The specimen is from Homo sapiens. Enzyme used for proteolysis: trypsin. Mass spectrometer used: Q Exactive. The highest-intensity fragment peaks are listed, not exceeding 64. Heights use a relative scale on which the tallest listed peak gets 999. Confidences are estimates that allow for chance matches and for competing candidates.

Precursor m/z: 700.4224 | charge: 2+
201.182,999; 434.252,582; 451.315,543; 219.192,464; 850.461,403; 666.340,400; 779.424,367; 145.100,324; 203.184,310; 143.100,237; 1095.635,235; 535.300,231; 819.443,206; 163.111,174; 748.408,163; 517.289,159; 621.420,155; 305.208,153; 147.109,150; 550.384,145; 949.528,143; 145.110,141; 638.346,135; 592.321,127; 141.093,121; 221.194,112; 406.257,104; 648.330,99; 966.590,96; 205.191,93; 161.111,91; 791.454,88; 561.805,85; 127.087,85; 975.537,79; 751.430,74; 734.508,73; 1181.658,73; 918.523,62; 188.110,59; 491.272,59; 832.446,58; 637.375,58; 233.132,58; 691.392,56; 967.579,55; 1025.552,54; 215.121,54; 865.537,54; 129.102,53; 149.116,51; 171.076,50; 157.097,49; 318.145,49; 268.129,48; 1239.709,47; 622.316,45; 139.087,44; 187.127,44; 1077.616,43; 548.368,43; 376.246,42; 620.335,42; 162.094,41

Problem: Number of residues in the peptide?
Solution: A total of 7 residues.

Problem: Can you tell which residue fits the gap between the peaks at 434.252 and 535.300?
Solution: A difference of 101.048 is observed; it matches threonine (T), residue mass 101.048.

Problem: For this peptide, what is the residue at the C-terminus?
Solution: Lysine (K)

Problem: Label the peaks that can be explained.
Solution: 451.315 y(1) +K[+304.2054], 550.384 y(2) +V, 621.420 y(3) +A, 734.508 y(4) +L, 865.537 y(5) +M, 966.590 y(6) +T, 434.252 b(1) +[+304.2054]-E, 535.300 b(2) +T, 666.340 b(3) +M, 779.424 b(4) +L, 850.461 b(5) +A, 949.528 b(6) +V, 517.289 b(2)-H2O, 648.330 b(3)-H2O, 832.446 b(5)-H2O, 406.257 a(1), 638.346 a(3), 751.430 a(4)

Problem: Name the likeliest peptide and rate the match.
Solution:
1. [+304.2054]-ETMLAVK[+304.2054] (99%)